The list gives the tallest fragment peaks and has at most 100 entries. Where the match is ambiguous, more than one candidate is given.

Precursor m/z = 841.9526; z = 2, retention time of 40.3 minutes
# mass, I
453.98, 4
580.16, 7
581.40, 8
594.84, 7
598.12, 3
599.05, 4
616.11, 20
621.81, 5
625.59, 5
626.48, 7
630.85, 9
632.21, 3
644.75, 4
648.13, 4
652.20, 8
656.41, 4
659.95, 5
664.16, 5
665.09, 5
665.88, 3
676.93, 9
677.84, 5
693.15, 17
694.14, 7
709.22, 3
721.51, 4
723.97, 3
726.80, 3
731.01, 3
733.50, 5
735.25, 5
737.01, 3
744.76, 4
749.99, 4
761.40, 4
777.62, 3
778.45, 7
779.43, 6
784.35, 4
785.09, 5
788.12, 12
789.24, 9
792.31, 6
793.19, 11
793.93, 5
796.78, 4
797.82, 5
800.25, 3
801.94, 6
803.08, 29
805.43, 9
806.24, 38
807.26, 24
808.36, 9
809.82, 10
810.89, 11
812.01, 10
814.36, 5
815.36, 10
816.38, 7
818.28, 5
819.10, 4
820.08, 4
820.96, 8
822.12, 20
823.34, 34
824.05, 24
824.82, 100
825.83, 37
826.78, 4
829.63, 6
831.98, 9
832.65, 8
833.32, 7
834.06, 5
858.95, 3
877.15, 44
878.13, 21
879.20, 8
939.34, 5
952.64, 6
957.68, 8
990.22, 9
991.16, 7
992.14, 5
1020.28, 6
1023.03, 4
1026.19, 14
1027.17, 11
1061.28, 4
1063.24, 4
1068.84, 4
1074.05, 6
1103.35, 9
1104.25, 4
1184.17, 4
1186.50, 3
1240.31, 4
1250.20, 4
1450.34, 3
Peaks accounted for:
y(9)+	877.15
y(10)+	990.22
y(11)+	1103.35
b(5)+	580.16
b(7)+	806.24
b(10)+	1061.28
b(7)-H2O+	788.12
y(7)+ or b(6)+	693.15
precursor-H2O++	832.65
b(7)+ iso1	807.26
y(9)+ iso1	878.13
y(10)+ iso1	991.16
y(11)+ iso1	1104.25
Matches:
#1 LLESHLIPSASTAESK - fairly high, 95%
Formula: C73H123N19O26
Bonds covered: 4 of 15
Precursor neutral mass: 1681.891 Da
Residues the ladder does not order: L1-H5, P8-A10, S11-K16

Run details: Proteins were subjected to digestion with trypsin. Peptides were fragmented with CID. Fragment masses are of low resolution, good to about 0.5 m/z.